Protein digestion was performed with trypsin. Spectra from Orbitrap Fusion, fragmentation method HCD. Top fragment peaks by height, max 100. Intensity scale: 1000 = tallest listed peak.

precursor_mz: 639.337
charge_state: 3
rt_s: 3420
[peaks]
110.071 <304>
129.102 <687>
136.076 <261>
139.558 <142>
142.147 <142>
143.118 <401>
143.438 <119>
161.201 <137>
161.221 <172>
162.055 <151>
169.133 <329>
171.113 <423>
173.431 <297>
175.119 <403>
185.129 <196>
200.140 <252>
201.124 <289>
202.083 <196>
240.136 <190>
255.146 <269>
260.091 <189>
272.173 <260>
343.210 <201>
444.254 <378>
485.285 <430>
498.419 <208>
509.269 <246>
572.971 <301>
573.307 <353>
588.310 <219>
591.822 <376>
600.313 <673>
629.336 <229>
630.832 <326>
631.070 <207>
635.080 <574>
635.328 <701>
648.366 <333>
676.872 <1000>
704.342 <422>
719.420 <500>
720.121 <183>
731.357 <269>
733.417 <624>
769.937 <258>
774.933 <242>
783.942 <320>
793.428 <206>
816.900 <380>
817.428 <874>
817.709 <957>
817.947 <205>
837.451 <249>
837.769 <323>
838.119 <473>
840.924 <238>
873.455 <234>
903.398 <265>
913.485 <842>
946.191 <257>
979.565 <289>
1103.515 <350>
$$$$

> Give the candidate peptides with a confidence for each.
  VALSNISKDGNLMETAPR 0.99

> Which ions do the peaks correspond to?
[(175.119, "y1"), (272.173, "y2"), (343.210, "y3"), (444.254, "y4"), (573.307, "y5"), (704.342, "y6"), (817.428, "y7"), (1103.515, "y10"), (816.900, "y15^2"), (873.455, "y16^2"), (171.113, "b2"), (255.146, "y2-17"), (143.118, "a2")]